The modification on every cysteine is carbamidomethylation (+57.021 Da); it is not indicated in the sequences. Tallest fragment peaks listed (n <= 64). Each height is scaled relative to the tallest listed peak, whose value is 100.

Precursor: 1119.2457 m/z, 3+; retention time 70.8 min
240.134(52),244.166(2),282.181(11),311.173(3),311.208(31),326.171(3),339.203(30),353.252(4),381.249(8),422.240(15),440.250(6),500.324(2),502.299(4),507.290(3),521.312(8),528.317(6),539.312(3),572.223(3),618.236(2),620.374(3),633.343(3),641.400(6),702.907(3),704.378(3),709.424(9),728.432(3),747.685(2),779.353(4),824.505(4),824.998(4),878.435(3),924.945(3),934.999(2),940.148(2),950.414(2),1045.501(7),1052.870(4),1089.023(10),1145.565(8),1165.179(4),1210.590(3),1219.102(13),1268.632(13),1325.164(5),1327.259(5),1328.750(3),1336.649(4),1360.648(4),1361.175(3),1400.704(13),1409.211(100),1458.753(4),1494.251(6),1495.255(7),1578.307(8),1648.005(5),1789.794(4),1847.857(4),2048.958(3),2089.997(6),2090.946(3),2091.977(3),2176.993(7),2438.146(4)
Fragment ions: y26^2+ 1409.211, internal PAA 240.134, internal VPAA 339.203, b5-H2O 422.240, y26-NH3^2+ 1400.704, y22^2+ 1219.102, y23^2+ 1268.632, internal PAI 282.181, y20^2+ 1089.023, b6-H2O 521.312, y21^2+ 1145.565, y30^2+ 1578.307, internal VPAI 381.249, y19^2+ 1045.501, y20 2176.993, internal PAIVF 528.317, b5 440.250, internal PAIVFL 641.400, y28^2+ 1494.251, y19 2089.997, y24^2+ 1325.164, y4 502.299, y27^2+ 1458.753, y16 1847.857, y22-NH3^2+ 1210.590, y6 704.378, y5 633.343, b6 539.312, internal PAAVPA 507.290
Match: TVPAAVPAIVFLSGGQSEEEATRNLNAMNQLK
Estimated confidence: 0.90
PTMs: none | Formula: C145H239N41O48S

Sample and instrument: Source species: Arabidopsis thaliana. Experimental condition: strain: Col-0; material: seedlings; time: 2 weeks old. The peptides come from proteins digested with trypsin. Peptides were fragmented with HCD and the spectra were recorded on Q Exactive.